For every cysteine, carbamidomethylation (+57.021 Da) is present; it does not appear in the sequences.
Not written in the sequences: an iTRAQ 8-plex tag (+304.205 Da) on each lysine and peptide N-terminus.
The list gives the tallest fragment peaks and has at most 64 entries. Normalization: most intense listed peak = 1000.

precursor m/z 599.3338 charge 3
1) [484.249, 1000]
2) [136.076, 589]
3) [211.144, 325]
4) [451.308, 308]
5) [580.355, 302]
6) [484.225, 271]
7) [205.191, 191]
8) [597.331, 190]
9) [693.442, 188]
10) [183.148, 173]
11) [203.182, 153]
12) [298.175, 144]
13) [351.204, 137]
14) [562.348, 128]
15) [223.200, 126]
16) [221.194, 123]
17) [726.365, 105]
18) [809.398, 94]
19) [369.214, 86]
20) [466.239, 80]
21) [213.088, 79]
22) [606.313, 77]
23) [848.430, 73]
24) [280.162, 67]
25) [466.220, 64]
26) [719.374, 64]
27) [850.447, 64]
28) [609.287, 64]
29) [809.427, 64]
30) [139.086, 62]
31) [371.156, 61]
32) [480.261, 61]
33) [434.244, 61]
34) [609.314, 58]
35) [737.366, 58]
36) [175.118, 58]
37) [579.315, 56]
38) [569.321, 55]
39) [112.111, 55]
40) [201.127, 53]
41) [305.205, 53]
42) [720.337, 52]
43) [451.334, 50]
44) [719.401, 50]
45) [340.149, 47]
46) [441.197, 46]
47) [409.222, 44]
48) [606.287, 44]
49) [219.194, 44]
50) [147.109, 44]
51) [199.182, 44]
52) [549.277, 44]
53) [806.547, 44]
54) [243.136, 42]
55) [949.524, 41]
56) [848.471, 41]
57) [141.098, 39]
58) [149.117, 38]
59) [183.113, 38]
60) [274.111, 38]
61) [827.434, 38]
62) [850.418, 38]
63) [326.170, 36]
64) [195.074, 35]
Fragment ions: 175.118 [y1]; 409.222 [y3]; 480.261 [y4]; 609.287 [y5]; 720.337 [y6-17]; 737.366 [y6]; 850.447 [y7]; 949.524 [y8]
Call: ENGIEVLQEAFSR (90%)
Modifications: only the fixed ones | Calculated monoisotopic mass: 1794.9419 Da | Precursor error: +21.0 ppm | Share of listed intensity explained: 6% | Cleavages seen: 7 of 12 | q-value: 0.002 | Protein: J domain-containing protein (DNAJC13, A0ABI8A840) | Position in protein: 1449-1461 | Organism: Felis catus | Precursor neutral mass: 1794.980 Da | Residues the ladder does not order: E1-E5, F11-S12

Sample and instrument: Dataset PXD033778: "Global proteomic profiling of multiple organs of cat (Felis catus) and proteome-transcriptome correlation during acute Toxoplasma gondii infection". Sample species: Felis catus. Proteolytic enzyme: trypsin. Mass spectrometer: TripleTOF 5600.